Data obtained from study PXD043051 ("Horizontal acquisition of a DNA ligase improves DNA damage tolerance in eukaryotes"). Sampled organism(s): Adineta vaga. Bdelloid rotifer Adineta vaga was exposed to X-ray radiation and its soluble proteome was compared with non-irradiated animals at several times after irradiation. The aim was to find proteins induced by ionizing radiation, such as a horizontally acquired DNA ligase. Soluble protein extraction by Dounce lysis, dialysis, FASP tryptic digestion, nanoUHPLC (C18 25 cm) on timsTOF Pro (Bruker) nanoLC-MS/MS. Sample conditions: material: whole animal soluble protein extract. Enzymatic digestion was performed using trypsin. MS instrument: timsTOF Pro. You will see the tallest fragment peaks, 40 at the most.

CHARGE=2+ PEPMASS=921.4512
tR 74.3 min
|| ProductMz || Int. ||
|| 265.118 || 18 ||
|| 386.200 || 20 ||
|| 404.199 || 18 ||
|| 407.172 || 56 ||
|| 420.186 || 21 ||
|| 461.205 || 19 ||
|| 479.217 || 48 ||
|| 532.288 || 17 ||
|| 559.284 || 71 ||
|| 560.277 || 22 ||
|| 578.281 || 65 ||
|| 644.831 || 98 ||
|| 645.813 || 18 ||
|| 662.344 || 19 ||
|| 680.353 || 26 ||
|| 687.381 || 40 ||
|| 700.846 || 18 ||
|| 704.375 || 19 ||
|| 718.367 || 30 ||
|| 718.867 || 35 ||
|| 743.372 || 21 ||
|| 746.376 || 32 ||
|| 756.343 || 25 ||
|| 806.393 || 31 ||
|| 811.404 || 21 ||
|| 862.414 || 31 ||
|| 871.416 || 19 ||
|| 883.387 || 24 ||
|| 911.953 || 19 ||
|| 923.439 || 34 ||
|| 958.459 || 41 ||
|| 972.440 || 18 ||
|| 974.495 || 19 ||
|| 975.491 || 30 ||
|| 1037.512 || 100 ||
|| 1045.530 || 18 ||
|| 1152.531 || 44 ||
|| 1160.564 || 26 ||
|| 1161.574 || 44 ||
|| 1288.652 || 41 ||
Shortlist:
#1 GYWFPFDEIKPGETR (confidence 0.90)
Modifications: none
Chemical formula: C88H120N20O24
Error: +5.1 ppm
Matched intensity: 35%
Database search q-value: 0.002
Residues whose order the peaks leave open: G1-Y2, P5-I9, P11-R15
Peak assignments:
- y5, 559.28
- y6, 687.38
- y11, 1288.65
- y11(2+), 644.83
- y12(2+), 718.37
- y13(2+), 811.40
- b3, 407.17
- int WFPF, 578.28
- y12(2+) isotope, 718.87